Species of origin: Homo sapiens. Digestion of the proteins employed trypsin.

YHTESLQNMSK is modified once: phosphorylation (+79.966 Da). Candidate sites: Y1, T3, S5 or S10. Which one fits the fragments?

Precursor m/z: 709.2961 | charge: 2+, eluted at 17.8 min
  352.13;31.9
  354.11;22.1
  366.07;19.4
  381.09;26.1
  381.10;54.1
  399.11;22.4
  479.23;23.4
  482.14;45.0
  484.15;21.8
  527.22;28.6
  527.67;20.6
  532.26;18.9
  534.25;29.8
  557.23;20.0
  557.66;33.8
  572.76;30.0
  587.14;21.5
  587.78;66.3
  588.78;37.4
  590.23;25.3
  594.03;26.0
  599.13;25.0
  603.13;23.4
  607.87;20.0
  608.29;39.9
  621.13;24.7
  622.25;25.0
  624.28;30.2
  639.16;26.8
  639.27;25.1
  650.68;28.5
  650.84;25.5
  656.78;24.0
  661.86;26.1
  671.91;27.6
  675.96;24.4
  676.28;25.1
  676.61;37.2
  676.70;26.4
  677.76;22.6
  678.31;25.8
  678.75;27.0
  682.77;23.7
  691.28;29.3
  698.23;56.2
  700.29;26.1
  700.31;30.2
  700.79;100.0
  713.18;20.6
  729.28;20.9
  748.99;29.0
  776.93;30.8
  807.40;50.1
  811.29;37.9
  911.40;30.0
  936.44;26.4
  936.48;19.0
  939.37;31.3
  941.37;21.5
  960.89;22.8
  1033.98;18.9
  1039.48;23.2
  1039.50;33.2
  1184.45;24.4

With the modification on Y1 there is a fit to b2 at 381.10 and y10++ at 587.78; with it on T3 there is not. The evidence from b2 at 381.10, y10++ at 587.78 and y7 at 807.40 fits Y1 and not S5. Supporting ion data: b2 at 381.10, y10++ at 587.78 and b5 at 698.23. Fit: Y1, not S10. The modification is placed on Y1, which gives Y(ph)HTESLQNMSK.

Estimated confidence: almost certain, 99%
Peak assignments: 381.10 [b2], 479.23 [y4], 482.14 [b3], 527.22 [b8++], 587.78 [y10++], 698.23 [b5], 700.29 [precursor-H2O++], 700.79 [precursor-NH3++], 807.40 [y7], 811.29 [b6], 936.44 [y8], 939.37 [b7], 1184.45 [b9]